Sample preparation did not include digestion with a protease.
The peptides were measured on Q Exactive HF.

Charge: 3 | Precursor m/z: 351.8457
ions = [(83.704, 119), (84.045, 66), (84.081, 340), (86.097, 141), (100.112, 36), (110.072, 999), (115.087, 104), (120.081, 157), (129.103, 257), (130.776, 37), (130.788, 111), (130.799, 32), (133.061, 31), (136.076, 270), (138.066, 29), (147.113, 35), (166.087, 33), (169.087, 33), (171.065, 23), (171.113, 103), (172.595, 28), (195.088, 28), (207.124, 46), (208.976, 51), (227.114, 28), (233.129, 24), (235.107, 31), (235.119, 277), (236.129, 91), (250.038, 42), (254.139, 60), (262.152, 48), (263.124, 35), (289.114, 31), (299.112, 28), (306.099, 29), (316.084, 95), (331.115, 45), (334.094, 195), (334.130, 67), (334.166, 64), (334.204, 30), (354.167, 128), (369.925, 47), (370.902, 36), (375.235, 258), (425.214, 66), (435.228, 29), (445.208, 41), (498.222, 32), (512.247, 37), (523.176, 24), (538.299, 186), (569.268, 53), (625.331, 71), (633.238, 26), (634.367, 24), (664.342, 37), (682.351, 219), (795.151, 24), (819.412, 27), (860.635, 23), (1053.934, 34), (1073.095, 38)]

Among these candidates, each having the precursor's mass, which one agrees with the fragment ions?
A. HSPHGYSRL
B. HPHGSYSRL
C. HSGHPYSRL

(B)
Count the b and y ions that match: 2 for A, 6 for B and 2 for C.

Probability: 99%
Ions assigned:
110.07 → H immonium
235.12 → b2
136.08 → Y immonium
375.24 → y3
682.35 → y6
538.30 → y4
86.10 → L/I immonium
354.17 → b3-H2O
625.33 → y5
207.12 → a2
664.34 → y6-H2O
498.22 → b5-H2O
195.09 → int HG
819.41 → y7